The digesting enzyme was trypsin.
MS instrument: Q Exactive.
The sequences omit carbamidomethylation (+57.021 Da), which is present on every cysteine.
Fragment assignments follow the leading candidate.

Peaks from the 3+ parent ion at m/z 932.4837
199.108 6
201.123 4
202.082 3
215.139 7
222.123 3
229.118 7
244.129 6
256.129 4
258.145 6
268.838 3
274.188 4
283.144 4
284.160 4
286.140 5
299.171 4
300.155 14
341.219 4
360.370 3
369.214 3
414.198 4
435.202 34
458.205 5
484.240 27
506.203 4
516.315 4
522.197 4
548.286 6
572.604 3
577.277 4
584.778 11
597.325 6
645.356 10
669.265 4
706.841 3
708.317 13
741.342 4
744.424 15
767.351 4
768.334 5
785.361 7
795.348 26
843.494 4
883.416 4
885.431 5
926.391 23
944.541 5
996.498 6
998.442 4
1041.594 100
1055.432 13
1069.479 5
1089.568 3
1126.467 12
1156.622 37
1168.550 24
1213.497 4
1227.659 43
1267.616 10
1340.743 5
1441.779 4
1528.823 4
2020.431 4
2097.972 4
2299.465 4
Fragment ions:
m/z 274.188: y2
m/z 516.315: y4
m/z 645.356: y5
m/z 744.424: y6
m/z 843.494: y7
m/z 944.541: y8
m/z 1041.594: y9
m/z 1156.622: y10
m/z 1227.659: y11
m/z 1340.743: y12
m/z 1441.779: y13
m/z 1528.823: y14
m/z 299.171: b3
m/z 414.198: b4
m/z 883.416: b8
m/z 996.498: b9
m/z 1168.550: b11
m/z 584.778: b11++
m/z 1267.616: b12
m/z 199.108: int. PT
m/z 201.123: int. TV
m/z 215.139: int. TL
m/z 229.118: int. VE
m/z 244.129: int. DK
m/z 286.140: int. LGD
m/z 300.155: int. ELG
Candidates:
- VAQDKPDELGDVSTLADPTVVEEIVR, probability 99%
Formula: C120H199N31O45; Precursor error: +2.0 ppm; Share of listed intensity explained: 56%; Residues the ladder does not order: V1-Q3, K5-E8, G10-D11, E23-I24, V25-R26